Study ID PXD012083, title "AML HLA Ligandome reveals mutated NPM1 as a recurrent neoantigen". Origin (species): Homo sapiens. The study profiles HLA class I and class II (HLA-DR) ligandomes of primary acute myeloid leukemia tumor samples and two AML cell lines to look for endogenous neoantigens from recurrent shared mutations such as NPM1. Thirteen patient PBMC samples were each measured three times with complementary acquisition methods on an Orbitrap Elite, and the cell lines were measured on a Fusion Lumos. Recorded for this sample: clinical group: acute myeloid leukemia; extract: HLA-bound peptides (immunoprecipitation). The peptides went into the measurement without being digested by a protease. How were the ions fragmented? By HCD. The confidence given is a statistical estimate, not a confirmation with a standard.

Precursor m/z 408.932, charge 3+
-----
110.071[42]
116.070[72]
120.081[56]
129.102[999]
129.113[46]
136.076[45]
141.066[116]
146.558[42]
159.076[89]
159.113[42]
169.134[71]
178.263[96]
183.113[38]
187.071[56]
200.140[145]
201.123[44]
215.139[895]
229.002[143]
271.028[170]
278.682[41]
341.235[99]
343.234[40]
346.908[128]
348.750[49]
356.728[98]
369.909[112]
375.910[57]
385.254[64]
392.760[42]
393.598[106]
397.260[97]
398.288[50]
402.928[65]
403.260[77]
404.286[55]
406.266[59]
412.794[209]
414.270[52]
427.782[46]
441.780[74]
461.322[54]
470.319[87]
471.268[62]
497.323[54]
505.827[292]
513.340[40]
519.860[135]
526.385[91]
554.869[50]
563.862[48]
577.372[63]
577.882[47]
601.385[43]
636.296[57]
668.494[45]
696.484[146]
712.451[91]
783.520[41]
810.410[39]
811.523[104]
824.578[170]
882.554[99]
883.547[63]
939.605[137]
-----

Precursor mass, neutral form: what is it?
1223.774 Da; that is (m/z − 1.00728) times 3.

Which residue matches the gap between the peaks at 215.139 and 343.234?
The residue mass of lysine (K) is 128.095, which matches the gap of 128.095.

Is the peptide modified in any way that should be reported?
No.

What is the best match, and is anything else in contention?
ADKRIKVAKPV - 99%

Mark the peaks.
y2+ 215.139, y3+ 343.234, y4+ 414.270, y5+ 513.340, y9++ 519.860, y9+++ 346.908, y10++ 577.372, y10+++ 385.254, b2+ 187.071, b4+ 471.268, b6+ 712.451, b6++ 356.728, b7+ 811.523, b7++ 406.266, b8+ 882.554, b8++ 441.780, b9++ 505.827, b7-H2O++ 397.260, a2+ 159.076, a7+ 783.520, prec-H2O+++ 402.928, prec-NH3+++ 403.260, internal KRI 398.288, internal KRIK 526.385, R immonium 129.113